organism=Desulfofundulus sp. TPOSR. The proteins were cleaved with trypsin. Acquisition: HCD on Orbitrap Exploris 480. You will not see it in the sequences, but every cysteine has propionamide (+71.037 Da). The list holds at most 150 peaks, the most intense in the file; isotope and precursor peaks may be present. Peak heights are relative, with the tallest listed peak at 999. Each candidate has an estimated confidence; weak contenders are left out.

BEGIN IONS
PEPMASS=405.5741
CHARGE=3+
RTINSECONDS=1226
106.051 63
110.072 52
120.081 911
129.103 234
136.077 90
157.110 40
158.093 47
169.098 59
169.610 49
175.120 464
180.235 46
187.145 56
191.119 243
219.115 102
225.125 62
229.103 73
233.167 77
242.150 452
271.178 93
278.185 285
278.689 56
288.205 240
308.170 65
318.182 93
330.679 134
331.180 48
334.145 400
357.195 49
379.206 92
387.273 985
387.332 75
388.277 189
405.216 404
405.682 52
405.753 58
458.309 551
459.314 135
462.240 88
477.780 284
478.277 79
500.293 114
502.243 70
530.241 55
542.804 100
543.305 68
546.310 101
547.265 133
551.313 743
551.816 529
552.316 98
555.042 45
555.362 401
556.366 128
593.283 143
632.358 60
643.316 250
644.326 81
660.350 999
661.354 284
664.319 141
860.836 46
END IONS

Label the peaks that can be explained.
120.081 imm. F | 157.110 y1-H2O | 158.093 y1-NH3 | 169.098 PA internal | 175.120 y1 | 233.167 a2 | 271.178 y2-NH3 | 278.185 y5++ | 278.689 y5++ iso1 | 288.205 y2 | 330.679 b5++ | 331.180 b5++ iso1 | 379.206 b6++ | 387.273 y3 | 388.277 y3 iso1 | 458.309 y4 | 459.314 y4 iso1 | 477.780 y8++ | 478.277 y8++ iso1 | 542.804 y9-NH3++ | 543.305 y9-NH3++ iso1 | 546.310 b4 | 547.265 FREN internal | 551.313 y9++ | 551.816 y9++ iso1 | 552.316 y9++ iso2 | 555.362 y5 | 556.366 y5 iso1 | 632.358 a5 | 643.316 b5-NH3 | 660.350 b5 | 661.354 b5 iso1

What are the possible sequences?
LFRENPAVLR (near certain, 99%)